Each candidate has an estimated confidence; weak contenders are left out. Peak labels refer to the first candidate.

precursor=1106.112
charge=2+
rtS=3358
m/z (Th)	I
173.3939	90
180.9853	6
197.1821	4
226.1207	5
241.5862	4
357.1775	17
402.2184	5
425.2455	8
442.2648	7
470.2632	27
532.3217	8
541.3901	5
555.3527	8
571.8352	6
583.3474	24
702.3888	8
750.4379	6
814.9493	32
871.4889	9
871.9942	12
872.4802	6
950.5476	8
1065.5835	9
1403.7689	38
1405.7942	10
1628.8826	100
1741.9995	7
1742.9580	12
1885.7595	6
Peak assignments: 226.1207 internal-PQ, 357.1775 b4+, 442.2648 a5+, 470.2632 b5+, 532.3217 y4+, 555.3527 a6+, 583.3474 b6+, 702.3888 y12++, 750.4379 y6+, 814.9493 y14++, 871.4889 y15++, 871.9942 y15++ 13C, 950.5476 y8+, 1065.5835 y9+, 1403.7689 y12+, 1628.8826 y14+
Best candidate: DLGALLPQPLQDTVFAPLFR 0.90
Modifications: none; Chemical formula: C104H163N25O28; Bonds covered: 8 of 19; Protein match: Protoporphyrinogen oxidase (FEAC_01850, A0A0D8FY47); Observed mass: 2210.209 Da; Order not fixed by the main ion series: D1-A4, P7-Q8, P9-Q11, T13-V14, F15-A16, P17-R20

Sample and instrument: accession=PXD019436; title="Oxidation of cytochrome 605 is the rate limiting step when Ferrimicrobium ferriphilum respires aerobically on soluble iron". Species of origin: Ferrimicrobium acidiphilum DSM 19497. Conditions of this sample: run type: fraction series; strain: DSM 19497; material: cells; fraction: basic reverse phase fraction 07. Enzyme used for proteolysis: trypsin. Data were collected with HCD fragmentation on Orbitrap Fusion.